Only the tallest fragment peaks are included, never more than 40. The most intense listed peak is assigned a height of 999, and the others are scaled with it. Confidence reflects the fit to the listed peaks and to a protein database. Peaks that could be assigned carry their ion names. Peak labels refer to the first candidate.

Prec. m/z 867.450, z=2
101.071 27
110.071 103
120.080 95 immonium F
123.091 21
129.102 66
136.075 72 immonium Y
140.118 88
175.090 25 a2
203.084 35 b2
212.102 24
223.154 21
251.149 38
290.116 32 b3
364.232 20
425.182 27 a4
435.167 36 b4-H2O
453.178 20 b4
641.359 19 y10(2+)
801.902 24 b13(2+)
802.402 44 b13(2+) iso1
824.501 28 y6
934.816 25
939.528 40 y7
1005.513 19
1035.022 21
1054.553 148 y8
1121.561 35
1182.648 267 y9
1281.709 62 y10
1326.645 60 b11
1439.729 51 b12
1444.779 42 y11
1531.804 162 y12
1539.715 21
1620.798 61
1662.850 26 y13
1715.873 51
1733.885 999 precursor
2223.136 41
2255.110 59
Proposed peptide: AMSYVKDDIFRIYI (prob. 99%)
Modifications: none
Molecular formula: C81H124N18O22S
Monoisotopic mass: 1732.8858 Da
Explained intensity: 76%
Bond coverage: 11 of 13
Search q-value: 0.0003
Source protein: Sequestosome 1 (SQSTM1, A0A3Q1LVE4)
Residues: 86-99
Species: Bos taurus
Observed mass: 1732.885 Da
Stretches of unproven order: I9-R11

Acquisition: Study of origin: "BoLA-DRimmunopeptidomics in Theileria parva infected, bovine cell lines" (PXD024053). The sample originates from Bos taurus. No enzymatic digestion preceded the measurement of these peptides.